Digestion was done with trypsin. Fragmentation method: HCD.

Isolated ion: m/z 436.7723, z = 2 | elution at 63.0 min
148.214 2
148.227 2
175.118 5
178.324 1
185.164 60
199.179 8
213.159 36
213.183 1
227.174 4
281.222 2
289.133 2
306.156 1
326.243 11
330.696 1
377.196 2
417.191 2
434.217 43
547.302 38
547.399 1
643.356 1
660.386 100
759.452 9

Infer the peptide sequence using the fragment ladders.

Precursor m/z 436.7723, charge 2+, neutral mass 871.530 Da.

y series from the C-terminal end, starting value H2O + H+ (19.018):
y1 175.118: +156.100 = R
y2 306.156: +131.038 = M
y3 377.196: +71.040 = A
y4 434.217: +57.021 = G
y5 547.302: +113.085 = L/I
y6 660.386: +113.084 = L/I
y7 759.452: +99.066 = V
Whole peptide (MH+) minus the last y ion: 113.09 = L/I

The b series is read from the N-terminus and starts from a proton (1.007):
b2 213.159: +212.152 = a gap that could be L/I + V
b3 326.243: +113.084 = L/I

For the matched peptide, LVLLGAMR, the calculated mass is 871.531 Da. The masses do not tell L from I, so that choice is not read from the ladders.

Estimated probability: 0.99
Marked peaks:
175.118	y1+
306.156	y2+
377.196	y3+
434.217	y4+
547.302	y5+
660.386	y6+
330.696	y6++
759.452	y7+
213.159	b2+
326.243	b3+
289.133	y2-NH3+
417.191	y4-NH3+
643.356	y6-NH3+
185.164	a2+
199.179	internal LL-CO
227.174	internal LL